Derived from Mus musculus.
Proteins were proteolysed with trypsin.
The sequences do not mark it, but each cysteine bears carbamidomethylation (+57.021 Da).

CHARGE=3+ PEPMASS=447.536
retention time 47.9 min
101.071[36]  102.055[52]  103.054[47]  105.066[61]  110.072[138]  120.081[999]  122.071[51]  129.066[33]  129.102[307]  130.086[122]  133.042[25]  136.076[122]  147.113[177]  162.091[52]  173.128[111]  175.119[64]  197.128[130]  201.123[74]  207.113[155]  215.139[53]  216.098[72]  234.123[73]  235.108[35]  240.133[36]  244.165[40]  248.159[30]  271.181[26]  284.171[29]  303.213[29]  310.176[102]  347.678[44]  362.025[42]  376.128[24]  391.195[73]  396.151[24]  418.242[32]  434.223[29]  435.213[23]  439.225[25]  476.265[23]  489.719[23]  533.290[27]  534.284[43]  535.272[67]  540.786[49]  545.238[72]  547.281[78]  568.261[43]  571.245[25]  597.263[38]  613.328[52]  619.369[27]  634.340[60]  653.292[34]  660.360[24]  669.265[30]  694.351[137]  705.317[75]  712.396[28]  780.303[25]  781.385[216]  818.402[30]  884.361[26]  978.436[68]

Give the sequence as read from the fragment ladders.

The neutral mass calculated from the precursor m/z 447.536 and charge 3+ is 1339.586 Da.

y ions read from the C-terminal end; the starting point is water plus a proton (19.018):
y1 147.113: +128.095 = K
y2 310.176: +163.063 = Y
y3 439.225: +129.049 = E
y4 568.261: +129.036 = E
y5 705.317: +137.056 = H
y6 818.402: +113.085 = L/I
y7 978.436: +160.034 = C(+57.02)
Remainder from the last y ion to MH+: 362.16 = residues not identified by this step

Partial sequence: [gap 362.16]CLHEEYK. Mass does not tell L from I, so L stands for either.

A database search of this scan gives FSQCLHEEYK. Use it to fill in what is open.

362.16 Da is FSQ, whose residues add up to 362.159.
Its calculated mass is 1339.587 Da, and the precursor gives 1339.586.

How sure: secure
Peak assignments:
101.071 → Imm-Q
102.055 → Imm-E
110.072 → Imm-H
120.081 → Imm-F
129.102 → y1-H2O
130.086 → y1-NH3
133.042 → Imm-C(cam)
136.076 → Imm-Y
147.113 → y1
207.113 → a2
216.098 → internal SQ
235.108 → b2
310.176 → y2
376.128 → internal SQC
396.151 → internal HEE
439.225 → y3
489.719 → y7^2
545.238 → y8-NH3^2
568.261 → y4
597.263 → y9^2
705.317 → y5
818.402 → y6
884.361 → b7-H2O
978.436 → y7